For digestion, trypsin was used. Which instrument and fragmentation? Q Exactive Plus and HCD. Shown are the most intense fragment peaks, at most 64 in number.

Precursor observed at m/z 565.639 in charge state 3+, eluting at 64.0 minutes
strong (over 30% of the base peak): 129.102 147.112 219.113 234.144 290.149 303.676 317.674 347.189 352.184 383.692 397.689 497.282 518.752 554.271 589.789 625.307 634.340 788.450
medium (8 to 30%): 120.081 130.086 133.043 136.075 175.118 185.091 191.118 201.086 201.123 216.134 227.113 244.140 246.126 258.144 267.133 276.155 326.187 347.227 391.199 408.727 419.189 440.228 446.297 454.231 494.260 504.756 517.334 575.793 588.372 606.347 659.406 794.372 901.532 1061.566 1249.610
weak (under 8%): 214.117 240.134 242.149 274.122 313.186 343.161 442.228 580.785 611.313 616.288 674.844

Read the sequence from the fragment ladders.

The precursor's neutral mass is 1693.895 Da, given m/z 565.639 and charge 3+.

y ladder, starting at 19.018 for water plus a proton, read from the C-terminus:
y1 147.112: +128.094 = K
y2 234.144: +87.032 = S
y3 347.227: +113.083 = L/I
y4 446.297: +99.070 = V
y5 517.334: +71.037 = A
y6 588.372: +71.038 = A
y7 659.406: +71.034 = A
y8 788.450: +129.044 = E
y9 901.532: +113.082 = L/I
y10 1061.566: +160.034 = C(+57.02)
Going from the last y ion to the whole peptide (MH+): 633.34 = an open gap

Reading from the N-terminal end, the b series starts at a proton (1.007):
b2 244.140: +243.133 = a gap that fits D + K, or R + S (order open)
b? 497.282: +253.142 = a gap that fits P + R (order open)
b? 634.340: +137.058 = H
b? 794.372: +160.032 = C(+57.02)
b? 1249.610: +455.238 = an open gap

So far the sequence reads {243.133}{253.142}HC(+57.02)LEAAAVLSK, with masses in place of the unread parts. L = Leu or Ile.

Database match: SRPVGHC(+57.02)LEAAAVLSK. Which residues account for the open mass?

The gap of 243.133 is SR, calculated 243.133.
The gap of 253.142 is PVG, calculated 253.143.
Calculated mass 1693.893 Da; observed 1693.895 Da.

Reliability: 0.99
Fragment assignments: 129.10 y1-H2O+, 130.09 y1-NH3+, 133.04 imm C(cam), 147.11 y1+, 201.09 internal EA, 201.12 internal LS, 214.12 internal AAA, 216.13 y2-H2O+, 227.11 b2-NH3+, 234.14 y2+, 242.15 internal AAV, 244.14 b2+, 246.13 internal C(+57.02)L-CO, 274.12 internal C(+57.02)L, 313.19 internal AAAV, 317.67 b6++, 343.16 internal EAAA, 347.23 y3+, 397.69 b7++, 446.30 y4+, 454.23 b8++, 497.28 b5+, 517.33 y5+, 518.75 b9++, 554.27 b10++, 580.79 b11-H2O++, 588.37 y6+, 589.79 b11++, 606.35 a6+, 625.31 b12++, 634.34 b6+, 659.41 y7+, 674.84 b13++, 788.45 y8+, 794.37 b7+, 901.53 y9+, 1061.57 y10+, 1249.61 b12+